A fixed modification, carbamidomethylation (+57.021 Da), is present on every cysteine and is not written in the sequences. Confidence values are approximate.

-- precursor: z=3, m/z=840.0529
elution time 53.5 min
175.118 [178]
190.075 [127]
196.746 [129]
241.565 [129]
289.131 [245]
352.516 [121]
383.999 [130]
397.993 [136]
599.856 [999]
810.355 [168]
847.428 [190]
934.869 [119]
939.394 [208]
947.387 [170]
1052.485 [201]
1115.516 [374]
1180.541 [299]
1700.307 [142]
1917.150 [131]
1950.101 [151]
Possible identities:
* KCPFYAAEQDKGALEGSSCPFR (90%)
PTMs: only the fixed ones
Calculated monoisotopic mass: 2517.1417 Da
Error: -1.9 ppm
Share of listed intensity explained: 38%
Bond coverage: 6 of 21
Order not fixed by the main ion series: K1-C2, P3-K11, G12-A13, G16-F21
Assigned peaks:
175.118 [178] (y1)
190.075 [127] (?)
196.746 [129] (?)
241.565 [129] (?)
289.131 [245] (b2)
352.516 [121] (?)
383.999 [130] (?)
397.993 [136] (?)
599.856 [999] (?)
810.355 [168] (y7)
847.428 [190] (?)
934.869 [119] (?)
939.394 [208] (y8)
947.387 [170] (?)
1052.485 [201] (y9)
1115.516 [374] (y20++)
1180.541 [299] (y11)
1700.307 [142] (?)
1917.150 [131] (?)
1950.101 [151] (?)

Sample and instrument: Sampled organism(s): Homo sapiens. The sample: material: retinal pigment epithelium, organelle-enriched fraction; clinical group: no AMD (Minnesota Grading System stage 1). Digest: trypsin. Measured on Orbitrap Fusion Lumos.